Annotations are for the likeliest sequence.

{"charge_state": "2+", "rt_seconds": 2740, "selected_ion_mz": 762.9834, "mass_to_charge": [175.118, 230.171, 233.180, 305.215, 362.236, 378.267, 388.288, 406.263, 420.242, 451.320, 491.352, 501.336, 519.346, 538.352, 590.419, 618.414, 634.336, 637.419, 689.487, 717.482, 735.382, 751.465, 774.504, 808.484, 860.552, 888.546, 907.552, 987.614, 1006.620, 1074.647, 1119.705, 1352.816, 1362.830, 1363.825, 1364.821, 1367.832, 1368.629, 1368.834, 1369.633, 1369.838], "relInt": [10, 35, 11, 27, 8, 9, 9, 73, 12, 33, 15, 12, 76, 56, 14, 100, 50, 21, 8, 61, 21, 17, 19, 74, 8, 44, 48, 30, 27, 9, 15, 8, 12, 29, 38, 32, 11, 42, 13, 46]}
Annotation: b3 at 618.414; b2 at 519.346; y5 at 808.484; b1 at 406.263; b4 at 717.482; y2 at 538.352; y6 at 907.552; b6 at 888.546; y1 at 451.320; b7 at 987.614; y7 at 1006.620; tag ion at 305.215; y3 at 637.419; b5 at 774.504; y4 at 751.465; y8 at 1119.705; a2 at 491.352; a3 at 590.419; b2-H2O at 501.336; a1 at 378.267; b8 at 1074.647; a4 at 689.487; a6 at 860.552
First choice: (tmtpro)-TIVVGNVSK(tmtpro) (0.99)
Calculated monoisotopic mass: 1523.9532 Da; Error: -0.6 ppm; Bond coverage: 8 of 8; From protein: YEATS domain-containing protein 2 (YEATS2, Q9ULM3); Neutral mass: 1523.952 Da

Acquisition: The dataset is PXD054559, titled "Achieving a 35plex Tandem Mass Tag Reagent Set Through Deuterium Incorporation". The sample was sourced from Homo sapiens. The sample: material: cells. enzyme=trypsin. Fragmentation type: HCD.